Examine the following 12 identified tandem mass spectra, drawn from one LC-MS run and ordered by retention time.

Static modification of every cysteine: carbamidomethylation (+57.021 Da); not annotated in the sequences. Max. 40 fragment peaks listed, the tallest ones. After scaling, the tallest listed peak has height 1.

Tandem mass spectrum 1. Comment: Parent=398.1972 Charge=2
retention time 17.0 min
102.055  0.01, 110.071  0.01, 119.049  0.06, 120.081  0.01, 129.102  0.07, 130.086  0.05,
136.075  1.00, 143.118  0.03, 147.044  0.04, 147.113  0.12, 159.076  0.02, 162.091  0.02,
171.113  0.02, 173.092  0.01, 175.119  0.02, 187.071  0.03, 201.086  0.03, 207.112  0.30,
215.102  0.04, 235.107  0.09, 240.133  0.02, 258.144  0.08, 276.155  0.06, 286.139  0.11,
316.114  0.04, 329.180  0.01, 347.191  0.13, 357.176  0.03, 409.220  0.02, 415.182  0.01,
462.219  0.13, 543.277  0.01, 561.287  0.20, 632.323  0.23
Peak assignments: {"136.075": "Y immonium", "207.112": "a2", "632.323": "y6", "561.287": "y5", "347.191": "y3", "462.219": "y4", "147.113": "y1", "286.139": "int. AVD", "235.107": "b2", "258.144": "y2-H2O", "129.102": "y1-H2O", "276.155": "y2", "130.086": "y1-NH3", "215.102": "int. VD", "316.114": "int. DAE", "357.176": "int. AVDA", "143.118": "int. AV-CO", "187.071": "int. DA", "201.086": "int. AE", "171.113": "int. AV", "159.076": "int. DA-CO", "102.055": "E immonium", "329.180": "y3-H2O", "415.182": "int. VDAE", "543.277": "y5-H2O", "173.092": "int. AE-CO"}
Assignment: YAVDAEK
Confidence in the match: 99%

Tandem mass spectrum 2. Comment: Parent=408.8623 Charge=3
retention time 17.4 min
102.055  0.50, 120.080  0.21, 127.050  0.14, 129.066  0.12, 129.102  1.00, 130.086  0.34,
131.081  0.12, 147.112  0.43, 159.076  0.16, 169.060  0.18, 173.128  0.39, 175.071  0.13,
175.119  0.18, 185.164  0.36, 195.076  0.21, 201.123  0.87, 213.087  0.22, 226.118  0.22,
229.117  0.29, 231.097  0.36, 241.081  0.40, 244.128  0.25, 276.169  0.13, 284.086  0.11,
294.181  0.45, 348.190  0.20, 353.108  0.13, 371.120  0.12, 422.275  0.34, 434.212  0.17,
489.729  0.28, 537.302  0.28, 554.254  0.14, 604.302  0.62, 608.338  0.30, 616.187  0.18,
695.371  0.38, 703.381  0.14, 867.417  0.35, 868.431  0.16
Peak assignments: {"129.102": "y1-H2O", "201.123": "a2", "102.055": "E immonium", "294.181": "y2", "147.112": "y1", "695.371": "y6", "867.417": "y8", "130.086": "y1-NH3", "422.275": "y3", "608.338": "y5", "229.117": "b2", "489.729": "y9-H2O++", "537.302": "y4", "244.128": "int. DK", "120.080": "F immonium", "348.190": "y6++", "434.212": "y8++", "159.076": "int. SA", "554.254": "y10-H2O++", "276.169": "y2-H2O", "131.081": "int. SA-CO"}
Assignment: VEEGDSADKFK
Confidence in the match: 99%

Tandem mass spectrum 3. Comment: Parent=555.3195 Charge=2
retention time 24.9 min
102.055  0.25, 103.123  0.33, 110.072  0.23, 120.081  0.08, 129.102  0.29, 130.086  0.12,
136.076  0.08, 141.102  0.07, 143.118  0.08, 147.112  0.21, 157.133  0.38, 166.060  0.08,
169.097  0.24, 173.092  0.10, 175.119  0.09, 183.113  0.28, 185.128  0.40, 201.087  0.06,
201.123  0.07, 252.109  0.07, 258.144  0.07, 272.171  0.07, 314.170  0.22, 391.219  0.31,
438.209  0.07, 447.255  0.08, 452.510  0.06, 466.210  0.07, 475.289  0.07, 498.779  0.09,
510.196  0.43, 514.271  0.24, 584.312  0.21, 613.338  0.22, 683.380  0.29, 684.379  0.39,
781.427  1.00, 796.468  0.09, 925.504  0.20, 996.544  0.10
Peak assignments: {"185.128": "b2", "157.133": "a2", "129.102": "y1-H2O", "683.380": "y6", "102.055": "E immonium", "110.072": "H immonium", "314.170": "b3", "147.112": "y1", "584.312": "y5", "925.504": "y8", "130.086": "y1-NH3", "996.544": "y9", "498.779": "y9++", "796.468": "y7", "447.255": "y4", "438.209": "int. VHNS"}
Assignment: IAELVHNSVK
Confidence in the match: 99%

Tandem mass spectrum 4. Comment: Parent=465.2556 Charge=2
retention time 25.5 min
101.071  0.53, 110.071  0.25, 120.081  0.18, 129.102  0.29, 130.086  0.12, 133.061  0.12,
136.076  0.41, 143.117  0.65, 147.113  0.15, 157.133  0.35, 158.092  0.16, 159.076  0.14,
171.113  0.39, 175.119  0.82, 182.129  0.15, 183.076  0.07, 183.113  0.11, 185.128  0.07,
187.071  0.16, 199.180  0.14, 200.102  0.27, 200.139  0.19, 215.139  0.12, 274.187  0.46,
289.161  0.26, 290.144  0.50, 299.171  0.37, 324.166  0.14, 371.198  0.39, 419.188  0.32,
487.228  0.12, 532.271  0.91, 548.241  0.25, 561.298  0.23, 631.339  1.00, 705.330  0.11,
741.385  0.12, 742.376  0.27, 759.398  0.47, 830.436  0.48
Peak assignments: {"631.339": "y5", "532.271": "y4", "175.119": "y1", "143.117": "a2", "101.071": "Q immonium", "290.144": "y2", "830.436": "y7", "759.398": "y6", "371.198": "y6-H2O++", "171.113": "b2", "299.171": "b3", "419.188": "y3", "200.102": "int. AQ", "742.376": "y6-NH3", "158.092": "y1-NH3", "741.385": "y6-H2O"}
Assignment: VAQVLEDR
Confidence in the match: 99%

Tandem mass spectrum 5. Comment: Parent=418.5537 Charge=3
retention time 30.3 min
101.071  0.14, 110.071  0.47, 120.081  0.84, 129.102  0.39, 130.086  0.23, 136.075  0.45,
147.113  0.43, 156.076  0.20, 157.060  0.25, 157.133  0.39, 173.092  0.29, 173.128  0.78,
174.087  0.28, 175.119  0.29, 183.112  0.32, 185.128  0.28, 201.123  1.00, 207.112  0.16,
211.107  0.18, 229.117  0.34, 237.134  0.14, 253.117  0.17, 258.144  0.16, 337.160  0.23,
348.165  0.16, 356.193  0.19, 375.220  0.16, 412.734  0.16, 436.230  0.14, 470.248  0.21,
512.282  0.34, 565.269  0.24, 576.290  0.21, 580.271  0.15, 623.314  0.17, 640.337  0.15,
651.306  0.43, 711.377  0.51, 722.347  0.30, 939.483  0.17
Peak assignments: {"711.377": "y6", "110.071": "H immonium", "147.113": "y1", "129.102": "y1-H2O", "512.282": "y4", "174.087": "a2", "337.160": "int. AQH", "130.086": "y1-NH3", "470.248": "y8++", "356.193": "y6++", "623.314": "y5-NH3", "939.483": "y8", "412.734": "y7++", "375.220": "y3", "258.144": "y2-H2O", "640.337": "y5", "101.071": "Q immonium", "436.230": "int. AQHV"}
Assignment: NSLDLAQHVEK
Confidence in the match: 99%

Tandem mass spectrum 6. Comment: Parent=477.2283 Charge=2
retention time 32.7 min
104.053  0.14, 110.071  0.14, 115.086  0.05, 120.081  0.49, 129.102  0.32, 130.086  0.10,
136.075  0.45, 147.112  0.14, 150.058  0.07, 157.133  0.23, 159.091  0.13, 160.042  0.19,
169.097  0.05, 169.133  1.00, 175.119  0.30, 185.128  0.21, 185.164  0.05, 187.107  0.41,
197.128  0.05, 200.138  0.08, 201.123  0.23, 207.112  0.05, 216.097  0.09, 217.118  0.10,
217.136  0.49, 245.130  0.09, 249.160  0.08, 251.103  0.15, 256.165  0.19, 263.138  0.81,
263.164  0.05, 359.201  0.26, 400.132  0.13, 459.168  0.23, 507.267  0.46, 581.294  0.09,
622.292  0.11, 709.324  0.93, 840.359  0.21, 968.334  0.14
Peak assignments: {"709.324": "y6", "120.081": "F immonium", "217.136": "a2", "507.267": "y4", "175.119": "y1", "840.359": "y7", "104.053": "M immonium", "622.292": "y5", "245.130": "b2"}
Assignment: LMSDANFR
Confidence in the match: 99%

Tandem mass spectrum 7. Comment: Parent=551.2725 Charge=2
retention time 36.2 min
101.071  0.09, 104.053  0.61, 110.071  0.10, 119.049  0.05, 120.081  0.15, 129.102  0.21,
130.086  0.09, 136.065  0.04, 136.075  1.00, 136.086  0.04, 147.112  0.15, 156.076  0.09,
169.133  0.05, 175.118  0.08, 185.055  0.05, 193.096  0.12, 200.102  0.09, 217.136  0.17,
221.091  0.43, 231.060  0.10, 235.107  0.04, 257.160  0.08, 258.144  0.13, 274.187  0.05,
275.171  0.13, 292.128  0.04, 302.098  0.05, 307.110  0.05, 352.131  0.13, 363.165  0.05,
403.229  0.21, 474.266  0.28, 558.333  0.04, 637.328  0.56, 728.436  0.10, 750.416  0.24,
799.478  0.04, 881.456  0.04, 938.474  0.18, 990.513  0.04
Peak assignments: {"136.075": "Y immonium", "104.053": "M immonium", "637.328": "y6", "221.091": "b2", "474.266": "y5", "750.416": "y7", "403.229": "y4", "129.102": "y1-H2O", "938.474": "y9", "147.112": "y1", "352.131": "b3", "275.171": "y2", "258.144": "y2-NH3", "193.096": "a2", "130.086": "y1-NH3", "200.102": "int. AQ", "101.071": "Q immonium", "257.160": "y2-H2O", "363.165": "int. YAGA", "235.107": "int. YA", "292.128": "int. YAG", "881.456": "y8"}
Assignment: YGMIYAGAQK
Confidence in the match: 99%

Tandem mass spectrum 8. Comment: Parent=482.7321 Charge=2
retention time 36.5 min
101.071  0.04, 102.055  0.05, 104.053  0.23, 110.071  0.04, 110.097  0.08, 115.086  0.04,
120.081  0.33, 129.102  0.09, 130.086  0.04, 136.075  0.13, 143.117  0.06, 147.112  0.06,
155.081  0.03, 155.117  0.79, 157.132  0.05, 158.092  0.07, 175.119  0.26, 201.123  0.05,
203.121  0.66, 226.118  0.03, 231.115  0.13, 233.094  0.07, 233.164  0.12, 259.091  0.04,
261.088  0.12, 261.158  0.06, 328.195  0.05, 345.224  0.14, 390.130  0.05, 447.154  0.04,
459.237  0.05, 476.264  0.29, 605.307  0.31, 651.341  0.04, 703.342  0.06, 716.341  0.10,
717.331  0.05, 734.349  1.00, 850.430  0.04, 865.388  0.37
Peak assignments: {"734.349": "y6", "203.121": "a2", "865.388": "y7", "605.307": "y5", "476.264": "y4", "175.119": "y1", "104.053": "M immonium", "345.224": "y3", "231.115": "b2", "261.088": "int. ME", "716.341": "y6-H2O", "158.092": "y1-NH3", "233.094": "int. ME-CO", "102.055": "E immonium", "328.195": "y3-NH3", "390.130": "int. MEE", "459.237": "y4-NH3", "259.091": "int. EE", "447.154": "int. EEMG"}
Assignment: VMEEMGLR
Confidence in the match: 99%

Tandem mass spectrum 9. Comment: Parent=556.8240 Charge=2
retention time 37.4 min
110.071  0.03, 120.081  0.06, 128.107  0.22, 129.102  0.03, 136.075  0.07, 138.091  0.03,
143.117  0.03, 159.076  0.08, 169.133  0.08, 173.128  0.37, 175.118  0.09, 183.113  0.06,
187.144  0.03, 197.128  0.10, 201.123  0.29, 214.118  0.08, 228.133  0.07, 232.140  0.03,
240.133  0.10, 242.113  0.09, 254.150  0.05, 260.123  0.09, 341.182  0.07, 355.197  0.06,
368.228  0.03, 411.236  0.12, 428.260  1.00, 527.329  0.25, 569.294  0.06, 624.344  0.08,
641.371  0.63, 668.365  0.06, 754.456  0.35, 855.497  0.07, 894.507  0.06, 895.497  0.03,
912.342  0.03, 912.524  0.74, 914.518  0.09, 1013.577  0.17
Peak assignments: {"428.260": "y4", "912.524": "y9", "641.371": "y6", "173.128": "a2", "754.456": "y7", "201.123": "b2", "527.329": "y5", "1013.577": "y10", "411.236": "y4-NH3", "240.133": "b3-H2O", "197.128": "int. VP", "260.123": "int. TGT", "242.113": "int. TGT-H2O", "175.118": "y1", "214.118": "int. NV", "159.076": "int. TG", "624.344": "y6-NH3", "169.133": "int. VP-CO", "855.497": "y8", "228.133": "int. LN", "341.182": "b4-H2O", "668.365": "b7-NH3", "183.113": "b2-H2O", "569.294": "b6-NH3", "894.507": "y9-H2O", "254.150": "int. PVG", "232.140": "y2", "895.497": "y9-NH3"}
Assignment: VTGTLNVPVGR
Confidence in the match: 99%

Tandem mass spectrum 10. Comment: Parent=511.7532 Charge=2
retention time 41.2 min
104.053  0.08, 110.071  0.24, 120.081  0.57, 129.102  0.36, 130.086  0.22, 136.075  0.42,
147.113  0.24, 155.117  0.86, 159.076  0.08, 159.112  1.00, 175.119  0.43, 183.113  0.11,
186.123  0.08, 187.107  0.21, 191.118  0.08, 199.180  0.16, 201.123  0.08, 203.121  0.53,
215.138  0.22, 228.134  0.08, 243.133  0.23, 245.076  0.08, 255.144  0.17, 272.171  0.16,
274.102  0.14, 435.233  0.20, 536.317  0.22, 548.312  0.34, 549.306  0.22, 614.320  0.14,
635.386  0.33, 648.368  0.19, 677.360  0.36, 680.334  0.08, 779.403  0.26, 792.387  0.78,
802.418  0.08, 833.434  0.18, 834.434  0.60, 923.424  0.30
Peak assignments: {"792.387": "y6", "203.121": "a2", "175.119": "y1", "136.075": "Y immonium", "677.360": "y5", "548.312": "y4", "923.424": "y7", "435.233": "y3", "255.144": "y2-NH3", "272.171": "y2", "104.053": "M immonium"}
Assignment: VMDELYPR
Confidence in the match: 99%

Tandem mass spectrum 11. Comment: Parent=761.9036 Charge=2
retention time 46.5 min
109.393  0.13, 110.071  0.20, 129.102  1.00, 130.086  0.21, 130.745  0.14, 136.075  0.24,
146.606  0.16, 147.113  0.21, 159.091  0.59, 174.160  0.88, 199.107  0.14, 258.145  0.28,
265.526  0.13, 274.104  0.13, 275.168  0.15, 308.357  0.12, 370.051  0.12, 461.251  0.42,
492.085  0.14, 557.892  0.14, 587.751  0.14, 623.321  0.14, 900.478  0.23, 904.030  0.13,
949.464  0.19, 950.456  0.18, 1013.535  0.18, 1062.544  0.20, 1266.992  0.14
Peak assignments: {"129.102": "y1-H2O", "159.091": "W immonium", "461.251": "y3", "258.145": "y2-NH3", "900.478": "y8", "130.086": "y1-NH3", "147.113": "y1", "1062.544": "b11", "110.071": "H immonium", "949.464": "b10", "275.168": "y2", "623.321": "b6", "274.104": "b3"}
Assignment: GESVHITGPAIWQK
Confidence in the match: 90%

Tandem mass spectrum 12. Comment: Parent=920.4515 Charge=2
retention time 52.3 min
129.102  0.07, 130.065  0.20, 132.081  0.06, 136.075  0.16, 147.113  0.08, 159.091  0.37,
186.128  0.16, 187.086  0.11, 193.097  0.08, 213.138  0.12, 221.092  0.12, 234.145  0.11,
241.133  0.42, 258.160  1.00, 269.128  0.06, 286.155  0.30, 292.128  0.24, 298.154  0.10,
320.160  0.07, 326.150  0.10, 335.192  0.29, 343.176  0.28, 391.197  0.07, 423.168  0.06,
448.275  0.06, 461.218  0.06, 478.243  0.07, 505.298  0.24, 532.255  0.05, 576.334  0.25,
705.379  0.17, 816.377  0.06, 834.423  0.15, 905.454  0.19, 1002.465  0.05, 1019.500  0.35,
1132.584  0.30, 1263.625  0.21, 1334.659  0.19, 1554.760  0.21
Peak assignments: {"258.160": "a2", "159.091": "W immonium", "1019.500": "y10", "1132.584": "y11", "286.155": "b2", "335.192": "y3", "343.176": "b3", "576.334": "y6", "292.128": "int. GYA", "505.298": "y5", "1263.625": "y12", "905.454": "y9", "1334.659": "y13", "705.379": "y7", "136.075": "Y immonium", "834.423": "y8", "221.092": "int. GY", "234.145": "y2", "147.113": "y1", "193.097": "int. GY-CO", "320.160": "int. VGY", "129.102": "y1-H2O", "391.197": "int. VGYA", "448.275": "y4", "423.168": "int. GYAM", "1002.465": "y10-NH3"}
Assignment: WVGYAMLNAEEAGITSK
Confidence in the match: 99%

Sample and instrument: Proteins were subjected to digestion with trypsin. The instrument used was Q Exactive.